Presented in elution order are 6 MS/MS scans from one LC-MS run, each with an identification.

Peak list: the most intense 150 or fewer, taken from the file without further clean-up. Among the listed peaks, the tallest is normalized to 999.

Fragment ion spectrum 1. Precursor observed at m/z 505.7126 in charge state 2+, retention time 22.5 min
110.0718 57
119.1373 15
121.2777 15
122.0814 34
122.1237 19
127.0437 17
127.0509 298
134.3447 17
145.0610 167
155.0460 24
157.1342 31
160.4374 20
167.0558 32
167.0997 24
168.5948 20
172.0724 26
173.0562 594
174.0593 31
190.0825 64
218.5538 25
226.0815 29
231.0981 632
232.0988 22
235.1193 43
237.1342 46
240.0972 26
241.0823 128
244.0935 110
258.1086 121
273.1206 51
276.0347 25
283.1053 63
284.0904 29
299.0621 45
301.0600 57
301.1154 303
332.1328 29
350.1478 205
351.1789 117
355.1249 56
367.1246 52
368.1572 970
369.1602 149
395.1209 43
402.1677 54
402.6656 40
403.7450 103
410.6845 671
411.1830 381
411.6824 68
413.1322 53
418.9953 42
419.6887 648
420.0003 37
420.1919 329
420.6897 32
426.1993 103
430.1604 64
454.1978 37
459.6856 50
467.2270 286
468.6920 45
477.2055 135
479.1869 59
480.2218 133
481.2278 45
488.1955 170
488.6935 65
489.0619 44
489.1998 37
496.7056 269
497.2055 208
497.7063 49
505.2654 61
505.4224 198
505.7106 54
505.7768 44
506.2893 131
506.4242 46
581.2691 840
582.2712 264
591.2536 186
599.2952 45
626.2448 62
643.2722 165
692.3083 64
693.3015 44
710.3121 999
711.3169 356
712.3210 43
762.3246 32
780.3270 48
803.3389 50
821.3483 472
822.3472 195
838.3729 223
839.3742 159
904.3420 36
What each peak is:
- y_6, 710.3121
- y_3, 368.1572
- y_5, 581.2691
- y_7-H2O²⁺, 410.6845
- y_7²⁺, 419.6887
- y_2, 231.0981
- b_2, 173.0562
- y_7-NH3, 821.3483
- y_7-H2O²⁺ iso1, 411.1830
- y_6 iso1, 711.3169
- y_7²⁺ iso1, 420.1919
- b_3, 301.1154
- y_4, 467.2270
- prec-H2O²⁺, 496.7056
- y_5 iso1, 582.2712
- y_7, 838.3729
- prec-H2O²⁺ iso1, 497.2055
- y_3-H2O, 350.1478
- y_7-NH3 iso1, 822.3472
- a_2, 145.0610
- b_6, 643.2722
- y_7 iso1, 839.3742
- y_3 iso1, 369.1602
- y_8²⁺, 477.2055
- int(ENVH), 480.2218
- int(QE), 258.1086
- int(NVH), 351.1789
- int(DQ), 244.0935
- y_7-H2O²⁺ iso2, 411.6824
- b_4, 430.1604
- y_6-H2O, 692.3083
- b_3-H2O, 283.1053
- b_6-NH3, 626.2448
- imm. H, 110.0718
- prec²⁺, 505.7106
- b_4-NH3, 413.1322
- a_3, 273.1206
- prec-H2O²⁺ iso2, 497.7063
- b_7, 780.3270
- int(VH), 237.1342
- int(ENVH) iso1, 481.2278
- y_8-NH3²⁺, 468.6920
- y_6 iso2, 712.3210
- int(HP), 235.1193
- y_7²⁺ iso2, 420.6897
- b_7-H2O, 762.3246
- b_2 iso1, 174.0593
- b_3-NH3, 284.0904
- int(QE-H2O), 240.0972
- b_2-H2O, 155.0460
- y_2 iso1, 232.0988
Peptide call: GDQENVHPD, 99%
Residues the ladder does not order: P8-D9

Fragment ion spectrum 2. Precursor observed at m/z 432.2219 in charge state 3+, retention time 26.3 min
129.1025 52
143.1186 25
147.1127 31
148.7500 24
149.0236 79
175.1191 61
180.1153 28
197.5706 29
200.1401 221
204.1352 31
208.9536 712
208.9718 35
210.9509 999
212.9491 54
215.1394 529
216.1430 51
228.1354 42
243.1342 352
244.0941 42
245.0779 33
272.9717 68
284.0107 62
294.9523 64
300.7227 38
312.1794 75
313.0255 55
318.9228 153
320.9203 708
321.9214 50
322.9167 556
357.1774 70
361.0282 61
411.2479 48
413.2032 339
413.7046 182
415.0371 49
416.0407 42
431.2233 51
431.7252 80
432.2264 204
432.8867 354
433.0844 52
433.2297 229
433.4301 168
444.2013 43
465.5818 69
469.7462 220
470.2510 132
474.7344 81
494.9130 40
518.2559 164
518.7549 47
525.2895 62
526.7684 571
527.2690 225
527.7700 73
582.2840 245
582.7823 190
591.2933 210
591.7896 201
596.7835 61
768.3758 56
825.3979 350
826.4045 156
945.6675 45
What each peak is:
- y_9²⁺, 526.7684
- a_2, 215.1394
- b_2, 243.1342
- y_7, 825.3979
- y_7²⁺, 413.2032
- y_10-H2O²⁺, 582.2840
- y_9²⁺ iso1, 527.2690
- int(NL-CO), 200.1401
- y_8²⁺, 469.7462
- y_10²⁺, 591.2933
- y_10²⁺ iso1, 591.7896
- y_10-H2O²⁺ iso1, 582.7823
- y_7²⁺ iso1, 413.7046
- y_9-NH3²⁺, 518.2559
- y_7 iso1, 826.4045
- y_8²⁺ iso1, 470.2510
- y_2, 312.1794
- y_9²⁺ iso2, 527.7700
- b_3, 357.1774
- y_4, 525.2895
- y_1, 175.1191
- y_6, 768.3758
- a_2 iso1, 216.1430
- y_3, 411.2479
- y_9-NH3²⁺ iso1, 518.7549
- int(NL), 228.1354
- int(EN), 244.0941
Peptide call: LENLGNENVHR, 99%
Residues the ladder does not order: N6-E7

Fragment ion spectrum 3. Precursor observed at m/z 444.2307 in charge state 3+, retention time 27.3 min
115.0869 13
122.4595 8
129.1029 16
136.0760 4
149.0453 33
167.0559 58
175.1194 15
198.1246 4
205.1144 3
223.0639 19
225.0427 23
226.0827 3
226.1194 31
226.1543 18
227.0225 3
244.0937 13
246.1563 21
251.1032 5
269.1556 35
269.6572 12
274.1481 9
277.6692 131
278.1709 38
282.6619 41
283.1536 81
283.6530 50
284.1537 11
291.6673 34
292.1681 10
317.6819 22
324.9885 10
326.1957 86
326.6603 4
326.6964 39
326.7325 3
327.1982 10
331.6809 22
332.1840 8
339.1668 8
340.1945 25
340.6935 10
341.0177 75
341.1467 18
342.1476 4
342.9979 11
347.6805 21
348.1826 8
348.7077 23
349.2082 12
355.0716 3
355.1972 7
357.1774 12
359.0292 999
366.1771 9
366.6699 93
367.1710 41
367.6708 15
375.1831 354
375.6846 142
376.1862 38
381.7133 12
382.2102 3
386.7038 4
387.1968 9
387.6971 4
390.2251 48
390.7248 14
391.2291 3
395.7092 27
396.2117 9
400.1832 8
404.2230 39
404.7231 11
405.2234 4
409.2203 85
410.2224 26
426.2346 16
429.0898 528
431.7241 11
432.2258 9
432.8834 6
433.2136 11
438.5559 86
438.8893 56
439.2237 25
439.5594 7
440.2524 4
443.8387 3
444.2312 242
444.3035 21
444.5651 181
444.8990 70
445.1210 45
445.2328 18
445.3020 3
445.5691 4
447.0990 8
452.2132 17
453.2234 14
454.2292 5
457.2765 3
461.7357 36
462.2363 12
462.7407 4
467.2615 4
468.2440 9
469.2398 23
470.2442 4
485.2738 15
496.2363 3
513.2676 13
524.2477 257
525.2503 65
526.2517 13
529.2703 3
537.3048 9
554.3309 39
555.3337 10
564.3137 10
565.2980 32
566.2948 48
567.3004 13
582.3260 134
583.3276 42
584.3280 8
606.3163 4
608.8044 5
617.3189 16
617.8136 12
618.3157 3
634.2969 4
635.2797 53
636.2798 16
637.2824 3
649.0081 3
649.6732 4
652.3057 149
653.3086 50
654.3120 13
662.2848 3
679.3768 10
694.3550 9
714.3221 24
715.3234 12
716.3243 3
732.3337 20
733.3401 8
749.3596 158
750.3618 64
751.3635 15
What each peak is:
- y_6²⁺, 375.1831
- y_4, 524.2477
- prec³⁺, 444.2312
- prec³⁺ iso1, 444.5651
- y_6, 749.3596
- y_5, 652.3057
- y_6²⁺ iso1, 375.6846
- b_5, 582.3260
- y_6-NH3²⁺, 366.6699
- prec-NH3³⁺, 438.5559
- y_3, 409.2203
- b_5-NH3²⁺, 283.1536
- prec³⁺ iso2, 444.8990
- y_4 iso1, 525.2503
- y_6 iso1, 750.3618
- prec-NH3³⁺ iso1, 438.8893
- y_5-NH3, 635.2797
- y_5 iso1, 653.3086
- b_5-NH3²⁺ iso1, 283.6530
- b_5 iso1, 583.3276
- b_5-H2O²⁺, 282.6619
- y_6-NH3²⁺ iso1, 367.1710
- a_5, 554.3309
- b_7²⁺, 404.2230
- y_6²⁺ iso2, 376.1862
- b_8²⁺, 461.7357
- b_5²⁺, 291.6673
- b_5-NH3, 565.2980
- b_4-H2O²⁺, 226.1194
- b_7-NH3²⁺, 395.7092
- y_3 iso1, 410.2224
- b_6²⁺, 340.1945
- prec-NH3³⁺ iso2, 439.2237
- b_4, 469.2398
- b_6-NH3²⁺, 331.6809
- y_2, 246.1563
- y_6-NH3, 732.3337
- b_2, 226.1543
- int(PQD), 341.1467
- prec³⁺ iso3, 445.2328
- b_4-NH3, 452.2132
- y_5-NH3 iso1, 636.2798
- y_10²⁺, 617.3189
- int(KENL), 485.2738
- y_1, 175.1194
- y_6 iso2, 751.3635
- y_6-NH3²⁺ iso2, 367.6708
- b_8-NH3²⁺, 453.2234
- y_4 iso2, 526.2517
- int(EN), 244.0937
- y_5 iso2, 654.3120
- b_8²⁺ iso1, 462.2363
- int(ENL), 357.1774
- b_5-NH3²⁺ iso2, 284.1537
- b_7²⁺ iso1, 404.7231
- y_7²⁺, 431.7241
- a_5 iso1, 555.3337
- b_6, 679.3768
- b_5-H2O, 564.3137
- b_5²⁺ iso1, 292.1681
- b_6²⁺ iso1, 340.6935
- b_7-NH3²⁺ iso1, 396.2117
- y_6-H2O²⁺, 366.1771
- y_7²⁺ iso1, 432.2258
- b_6-NH3²⁺ iso1, 332.1840
- b_5 iso2, 584.3280
- y_6-NH3 iso1, 733.3401
- int(ENL-H2O), 339.1668
- b_3, 355.1972
- prec-NH3³⁺ iso3, 439.5594
- int(ENLP), 454.2292
- y_10-NH3²⁺, 608.8044
- imm. Y, 136.0760
- b_7²⁺ iso2, 405.2234
- y_5-H2O, 634.2969
- y_5²⁺, 326.6603
- b_4 iso1, 470.2442
- b_8²⁺ iso2, 462.7407
- int(PQD) iso1, 342.1476
- y_5-NH3 iso2, 637.2824
- int(EN-H2O), 226.0827
- y_3²⁺, 205.1144
Peptide call: PKENLPQDYAR, 99%
Residues the ladder does not order: none

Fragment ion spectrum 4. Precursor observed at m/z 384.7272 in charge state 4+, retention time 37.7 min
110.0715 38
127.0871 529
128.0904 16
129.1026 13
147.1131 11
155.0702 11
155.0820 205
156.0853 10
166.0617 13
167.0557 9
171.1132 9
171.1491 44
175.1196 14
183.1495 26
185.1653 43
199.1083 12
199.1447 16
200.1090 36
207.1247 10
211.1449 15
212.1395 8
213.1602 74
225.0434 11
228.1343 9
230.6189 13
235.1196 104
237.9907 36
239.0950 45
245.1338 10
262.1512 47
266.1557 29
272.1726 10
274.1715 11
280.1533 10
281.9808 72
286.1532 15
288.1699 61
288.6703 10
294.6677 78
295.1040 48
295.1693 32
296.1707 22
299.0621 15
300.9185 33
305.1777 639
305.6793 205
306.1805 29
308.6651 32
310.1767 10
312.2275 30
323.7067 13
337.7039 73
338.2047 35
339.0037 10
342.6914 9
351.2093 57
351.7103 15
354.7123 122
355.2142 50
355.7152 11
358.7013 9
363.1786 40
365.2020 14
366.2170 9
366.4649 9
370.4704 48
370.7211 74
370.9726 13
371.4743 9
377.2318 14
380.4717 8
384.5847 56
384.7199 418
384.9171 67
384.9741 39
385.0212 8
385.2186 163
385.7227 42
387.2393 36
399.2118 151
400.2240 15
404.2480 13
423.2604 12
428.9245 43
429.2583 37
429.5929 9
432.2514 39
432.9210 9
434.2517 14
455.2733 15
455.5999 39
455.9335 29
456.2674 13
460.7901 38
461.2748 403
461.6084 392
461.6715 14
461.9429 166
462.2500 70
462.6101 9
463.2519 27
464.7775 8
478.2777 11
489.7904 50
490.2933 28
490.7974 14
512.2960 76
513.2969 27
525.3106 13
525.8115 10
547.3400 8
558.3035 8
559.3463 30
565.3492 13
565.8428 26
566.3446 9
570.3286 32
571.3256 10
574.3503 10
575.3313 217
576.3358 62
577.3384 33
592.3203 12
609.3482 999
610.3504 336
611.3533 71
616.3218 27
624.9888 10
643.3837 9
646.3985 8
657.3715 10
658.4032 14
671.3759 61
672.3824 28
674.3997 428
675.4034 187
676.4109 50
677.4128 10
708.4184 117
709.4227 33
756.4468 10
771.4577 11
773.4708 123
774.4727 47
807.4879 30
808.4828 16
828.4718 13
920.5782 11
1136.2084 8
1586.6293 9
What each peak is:
- y_5, 609.3482
- y_5²⁺, 305.1777
- a_2, 127.0871
- int(PHQVLV), 674.3997
- y_12³⁺, 461.2748
- y_12³⁺ iso1, 461.6084
- y_5 iso1, 610.3504
- int(PHQVL), 575.3313
- y_5²⁺ iso1, 305.6793
- b_2, 155.0820
- int(PHQVLV) iso1, 675.4034
- y_12³⁺ iso2, 461.9429
- y_3, 399.2118
- y_6²⁺, 354.7123
- y_6, 708.4184
- int(PH), 235.1196
- y_4, 512.2960
- y_13⁴⁺ iso1, 370.7211
- int(VL), 213.1602
- y_5 iso2, 611.3533
- int(PHQV), 462.2500
- int(PHQVL) iso1, 576.3358
- int(PHQVLV) iso2, 676.4109
- y_6²⁺ iso1, 355.2142
- y_13⁴⁺, 370.4704
- y_2, 262.1512
- int(VV-CO), 171.1491
- int(VL-CO), 185.1653
- y_11³⁺, 428.9245
- int(PHQ), 363.1786
- y_8²⁺, 460.7901
- imm. H, 110.0715
- y_11³⁺ iso1, 429.2583
- y_3²⁺, 200.1090
- y_6 iso1, 709.4227
- int(PHQVL) iso2, 577.3384
- b_6²⁺, 308.6651
- int(VLV), 312.2275
- y_7, 807.4879
- y_5²⁺ iso2, 306.1805
- int(PPHQVL), 672.3824
- int(PHQV) iso1, 463.2519
- y_4 iso1, 513.2969
- b_6, 616.3218
- int(PL-CO), 183.1495
- y_10-NH3²⁺, 565.8428
- a_2 iso1, 128.0904
- int(VV), 199.1447
- b_9-H2O²⁺, 455.2733
- int(PL), 211.1449
- y_1, 175.1196
- y_13⁴⁺ iso2, 370.9726
- y_10-H2O²⁺, 565.3492
- y_7²⁺, 404.2480
- b_8, 828.4718
- y_5-NH3, 592.3203
- int(HQVL), 478.2777
- y_8, 920.5782
- y_6²⁺ iso2, 355.7152
- int(PHQVLV) iso3, 677.4128
- y_10²⁺, 574.3503
- b_2 iso1, 156.0853
- int(PH-CO), 207.1247
- y_11³⁺ iso2, 429.5929
- y_10-NH3²⁺ iso1, 566.3446
- int(QV), 228.1343
- prec-NH3⁴⁺, 380.4717
Peptide call: GPPHQVLVVPLHSR, 99%
Residues the ladder does not order: Q5-V6

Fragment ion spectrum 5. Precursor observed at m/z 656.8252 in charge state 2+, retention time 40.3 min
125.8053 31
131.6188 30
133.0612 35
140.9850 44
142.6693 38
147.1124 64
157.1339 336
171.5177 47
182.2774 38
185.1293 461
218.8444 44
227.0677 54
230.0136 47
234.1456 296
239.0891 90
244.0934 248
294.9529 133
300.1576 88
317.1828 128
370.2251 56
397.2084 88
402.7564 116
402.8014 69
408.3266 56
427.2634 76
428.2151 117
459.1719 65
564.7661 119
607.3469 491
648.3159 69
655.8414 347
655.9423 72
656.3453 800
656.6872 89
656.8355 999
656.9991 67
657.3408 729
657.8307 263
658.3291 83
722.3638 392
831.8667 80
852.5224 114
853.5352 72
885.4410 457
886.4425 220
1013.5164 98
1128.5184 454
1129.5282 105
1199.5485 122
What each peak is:
- y_5, 607.3469
- b_2, 185.1293
- y_7, 885.4410
- y_9, 1128.5184
- y_6, 722.3638
- a_2, 157.1339
- y_2, 234.1456
- int(DQ), 244.0934
- y_7 iso1, 886.4425
- y_10, 1199.5485
- y_9²⁺, 564.7661
- b_4, 428.2151
- y_9 iso1, 1129.5282
- y_3, 397.2084
- b_3, 300.1576
- prec-NH3²⁺, 648.3159
- y_1, 147.1124
Peptide call: LADQYDPLYSK, 99%
Residues the ladder does not order: P7-L8

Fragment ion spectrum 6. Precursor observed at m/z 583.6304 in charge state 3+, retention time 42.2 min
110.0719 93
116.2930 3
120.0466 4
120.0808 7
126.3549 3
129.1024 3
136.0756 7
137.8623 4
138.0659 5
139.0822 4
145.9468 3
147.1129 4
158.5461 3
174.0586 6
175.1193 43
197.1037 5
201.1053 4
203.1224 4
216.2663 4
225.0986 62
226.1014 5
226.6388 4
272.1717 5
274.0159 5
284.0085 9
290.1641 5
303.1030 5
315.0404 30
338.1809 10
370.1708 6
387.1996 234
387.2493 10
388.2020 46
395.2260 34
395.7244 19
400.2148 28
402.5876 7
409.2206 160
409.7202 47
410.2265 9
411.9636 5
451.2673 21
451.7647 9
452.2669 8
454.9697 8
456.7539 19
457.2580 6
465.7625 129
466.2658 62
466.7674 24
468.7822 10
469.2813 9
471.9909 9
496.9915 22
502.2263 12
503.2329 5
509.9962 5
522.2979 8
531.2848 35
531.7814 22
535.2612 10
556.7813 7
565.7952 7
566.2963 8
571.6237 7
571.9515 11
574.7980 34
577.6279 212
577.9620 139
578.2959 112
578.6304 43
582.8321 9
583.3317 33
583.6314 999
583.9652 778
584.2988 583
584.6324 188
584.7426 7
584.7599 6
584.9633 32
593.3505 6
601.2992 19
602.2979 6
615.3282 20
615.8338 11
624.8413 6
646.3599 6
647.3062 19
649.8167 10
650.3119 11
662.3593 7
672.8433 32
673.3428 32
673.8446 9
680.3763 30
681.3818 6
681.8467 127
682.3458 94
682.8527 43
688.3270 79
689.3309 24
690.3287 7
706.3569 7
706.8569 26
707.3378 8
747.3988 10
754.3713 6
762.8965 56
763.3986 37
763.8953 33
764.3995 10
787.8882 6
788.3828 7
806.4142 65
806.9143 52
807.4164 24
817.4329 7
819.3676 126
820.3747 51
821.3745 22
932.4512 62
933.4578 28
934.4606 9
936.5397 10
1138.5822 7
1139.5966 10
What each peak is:
- prec³⁺, 583.6314
- prec³⁺ iso1, 583.9652
- prec³⁺ iso2, 584.2988
- y_3, 387.1996
- prec-H2O³⁺, 577.6279
- prec³⁺ iso3, 584.6324
- b_8²⁺, 409.2206
- prec-H2O³⁺ iso1, 577.9620
- b_9²⁺, 465.7625
- b_13²⁺, 681.8467
- y_7, 819.3676
- prec-H2O³⁺ iso2, 578.2959
- b_13²⁺ iso1, 682.3458
- imm. H, 110.0719
- y_6, 688.3270
- y_15²⁺, 806.4142
- b_9²⁺ iso1, 466.2658
- b_2, 225.0986
- y_8, 932.4512
- y_14²⁺, 762.8965
- y_15²⁺ iso1, 806.9143
- y_7 iso1, 820.3747
- b_8²⁺ iso1, 409.7202
- y_3 iso1, 388.2020
- b_13²⁺ iso2, 682.8527
- prec-H2O³⁺ iso3, 578.6304
- y_1, 175.1193
- y_14²⁺ iso1, 763.3986
- b_10²⁺, 531.2848
- b_11²⁺, 574.7980
- y_14²⁺ iso2, 763.8953
- b_13-H2O²⁺ iso1, 673.3428
- b_13-H2O²⁺, 672.8433
- b_7, 680.3763
- b_8-H2O²⁺, 400.2148
- y_8 iso1, 933.4578
- y_15²⁺ iso2, 807.4164
- y_6 iso1, 689.3309
- b_9²⁺ iso2, 466.7674
- y_7 iso2, 821.3745
- b_10²⁺ iso1, 531.7814
- b_4, 451.2673
- b_12-H2O²⁺, 615.3282
- y_5, 601.2992
- b_9-H2O²⁺, 456.7539
- y_4, 502.2263
- b_12-H2O²⁺ iso1, 615.8338
- y_9²⁺, 535.2612
- y_12²⁺, 649.8167
- y_14²⁺ iso3, 764.3995
- b_3, 338.1809
- y_8 iso2, 934.4606
- b_13-H2O²⁺ iso2, 673.8446
- b_11-H2O²⁺ iso1, 566.2963
- b_4 iso1, 452.2669
- b_8, 817.4329
- b_15²⁺ iso1, 788.3828
- y_6 iso2, 690.3287
- b_11-H2O²⁺, 565.7952
- y_13²⁺, 706.3569
- b_7-H2O, 662.3593
- b_9-H2O²⁺ iso1, 457.2580
- y_3-NH3, 370.1708
- y_5 iso1, 602.2979
- b_15²⁺, 787.8882
- b_7 iso1, 681.3818
- y_4 iso1, 503.2329
- a_2, 197.1037
- b_2 iso1, 226.1014
Peptide call: HSLIATGHLMSVDPDR, 99%
Residues the ladder does not order: A5-G7, P14-D15

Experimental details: The sample comes from Homo sapiens. For these spectra the fragmentation method was HCD.